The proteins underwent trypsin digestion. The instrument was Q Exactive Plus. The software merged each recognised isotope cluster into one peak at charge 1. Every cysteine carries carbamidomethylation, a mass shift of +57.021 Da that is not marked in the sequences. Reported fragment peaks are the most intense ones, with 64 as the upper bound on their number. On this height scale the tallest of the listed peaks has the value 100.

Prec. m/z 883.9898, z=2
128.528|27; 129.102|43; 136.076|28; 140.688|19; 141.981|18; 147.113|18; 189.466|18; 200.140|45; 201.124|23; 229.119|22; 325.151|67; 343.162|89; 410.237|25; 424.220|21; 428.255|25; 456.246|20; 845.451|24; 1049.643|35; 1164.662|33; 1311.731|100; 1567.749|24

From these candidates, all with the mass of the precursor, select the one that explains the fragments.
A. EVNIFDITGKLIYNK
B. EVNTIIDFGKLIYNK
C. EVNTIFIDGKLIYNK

A, that is, EVNIFDITGKLIYNK. Matched b and y ions: 8 for A, 4 for B and 4 for C.

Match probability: 99%
Annotated peaks:
| m/z | ion |
|---|---|
| 129.10 | y1-H2O |
| 136.08 | imm(Y) |
| 147.11 | y1 |
| 201.12 | a2 |
| 229.12 | b2 |
| 325.15 | b3-H2O |
| 343.16 | b3 |
| 424.22 | y3 |
| 456.25 | b4 |
| 1049.64 | y9 |
| 1164.66 | y10 |
| 1311.73 | y11 |